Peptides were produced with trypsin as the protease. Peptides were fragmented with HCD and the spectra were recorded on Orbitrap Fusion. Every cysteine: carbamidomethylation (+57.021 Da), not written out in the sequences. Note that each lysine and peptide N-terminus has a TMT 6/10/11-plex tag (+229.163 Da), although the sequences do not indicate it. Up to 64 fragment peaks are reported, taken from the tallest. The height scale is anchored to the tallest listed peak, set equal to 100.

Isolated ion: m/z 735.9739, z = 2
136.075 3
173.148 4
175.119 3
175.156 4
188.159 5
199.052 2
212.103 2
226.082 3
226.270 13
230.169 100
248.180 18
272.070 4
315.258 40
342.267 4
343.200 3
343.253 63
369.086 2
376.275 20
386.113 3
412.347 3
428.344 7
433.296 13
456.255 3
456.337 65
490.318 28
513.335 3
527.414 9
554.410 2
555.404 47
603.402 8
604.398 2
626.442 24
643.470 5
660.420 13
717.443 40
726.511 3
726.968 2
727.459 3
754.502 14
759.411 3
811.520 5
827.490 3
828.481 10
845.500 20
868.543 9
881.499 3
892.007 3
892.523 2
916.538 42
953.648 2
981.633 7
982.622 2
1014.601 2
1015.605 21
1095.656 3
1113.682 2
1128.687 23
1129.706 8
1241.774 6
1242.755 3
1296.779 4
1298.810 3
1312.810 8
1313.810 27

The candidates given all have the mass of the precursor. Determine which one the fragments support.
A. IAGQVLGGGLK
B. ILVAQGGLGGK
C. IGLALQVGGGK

Option: B; peptide: ILVAQGGLGGK. b and y ions matched in the spectrum: 8 for A, 18 for B and 7 for C.

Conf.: firm, 99%
Annotation: 230.169 (cleaved tag), 456.337 (b2), 343.253 (b1), 555.404 (b3), 916.538 (y8), 315.258 (a1), 717.443 (y6), 490.318 (y3), 626.442 (b4), 1128.687 (y10), 1015.605 (y9), 376.275 (y1), 845.500 (y7), 754.502 (b5), 660.420 (y5), 433.296 (y2), 828.481 (y7-NH3), 868.543 (b7), 527.414 (a3), 603.402 (y4), 428.344 (a2), 981.633 (b8), 811.520 (b6), 727.459 (parent-NH3^2), 726.968 (parent-H2O^2)